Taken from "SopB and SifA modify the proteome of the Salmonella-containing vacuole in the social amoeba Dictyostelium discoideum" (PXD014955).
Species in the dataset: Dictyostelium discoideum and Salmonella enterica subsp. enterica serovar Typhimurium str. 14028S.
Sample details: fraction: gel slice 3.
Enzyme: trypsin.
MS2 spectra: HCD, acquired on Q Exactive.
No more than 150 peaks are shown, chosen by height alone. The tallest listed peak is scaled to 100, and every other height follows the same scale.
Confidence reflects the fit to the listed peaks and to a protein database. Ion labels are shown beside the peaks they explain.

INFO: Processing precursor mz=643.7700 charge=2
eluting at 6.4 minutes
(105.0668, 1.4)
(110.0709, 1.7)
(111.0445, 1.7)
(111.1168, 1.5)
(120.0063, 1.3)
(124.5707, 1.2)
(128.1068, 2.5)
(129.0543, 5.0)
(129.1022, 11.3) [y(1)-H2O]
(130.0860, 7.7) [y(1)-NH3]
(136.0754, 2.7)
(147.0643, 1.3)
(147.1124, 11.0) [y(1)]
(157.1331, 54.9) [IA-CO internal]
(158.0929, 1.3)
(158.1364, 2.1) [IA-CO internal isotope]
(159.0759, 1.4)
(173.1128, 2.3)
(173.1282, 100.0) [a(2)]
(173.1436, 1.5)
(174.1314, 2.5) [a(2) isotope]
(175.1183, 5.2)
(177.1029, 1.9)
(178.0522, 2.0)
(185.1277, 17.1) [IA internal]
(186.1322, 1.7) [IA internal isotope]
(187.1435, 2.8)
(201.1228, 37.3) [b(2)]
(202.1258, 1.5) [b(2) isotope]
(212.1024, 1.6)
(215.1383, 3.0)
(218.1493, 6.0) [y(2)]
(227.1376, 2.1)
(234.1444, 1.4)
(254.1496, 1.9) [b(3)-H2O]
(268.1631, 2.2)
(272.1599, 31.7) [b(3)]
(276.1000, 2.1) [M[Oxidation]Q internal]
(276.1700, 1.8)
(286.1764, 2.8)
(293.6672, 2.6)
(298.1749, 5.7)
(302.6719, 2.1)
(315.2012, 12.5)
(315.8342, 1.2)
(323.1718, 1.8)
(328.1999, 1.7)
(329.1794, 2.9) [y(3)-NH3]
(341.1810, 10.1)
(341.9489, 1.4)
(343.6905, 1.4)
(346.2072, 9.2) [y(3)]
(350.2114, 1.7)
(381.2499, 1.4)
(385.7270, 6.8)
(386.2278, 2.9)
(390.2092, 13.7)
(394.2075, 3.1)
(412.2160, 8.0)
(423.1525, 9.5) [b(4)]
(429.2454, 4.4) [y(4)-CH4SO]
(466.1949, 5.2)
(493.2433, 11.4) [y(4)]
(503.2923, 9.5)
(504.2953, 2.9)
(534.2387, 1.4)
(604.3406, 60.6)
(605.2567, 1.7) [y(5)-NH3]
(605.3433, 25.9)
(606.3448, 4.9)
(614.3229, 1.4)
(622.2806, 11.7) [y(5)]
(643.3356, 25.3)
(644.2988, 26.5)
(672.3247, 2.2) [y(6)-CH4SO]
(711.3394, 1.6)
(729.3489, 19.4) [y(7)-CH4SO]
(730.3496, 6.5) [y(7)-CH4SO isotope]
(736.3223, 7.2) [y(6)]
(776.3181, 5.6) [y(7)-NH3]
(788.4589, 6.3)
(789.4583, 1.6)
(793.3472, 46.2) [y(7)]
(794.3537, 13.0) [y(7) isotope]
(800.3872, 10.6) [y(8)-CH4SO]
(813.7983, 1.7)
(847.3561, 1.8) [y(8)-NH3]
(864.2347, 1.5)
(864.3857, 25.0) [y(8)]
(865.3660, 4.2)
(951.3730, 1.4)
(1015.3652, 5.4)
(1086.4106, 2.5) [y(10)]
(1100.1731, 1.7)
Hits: {"SIAC[Trioxidation]AGNEM[Oxidation]QAK": 0.90}
Mods: trioxidation on C4 and oxidation on M9; Formula: C48H83N15O22S2; Calculated mass: 1285.5279 Da; Cleavages seen: 10 of 11; From protein: Major vault protein alpha (mvpA, P34118); Precursor neutral mass: 1285.525 Da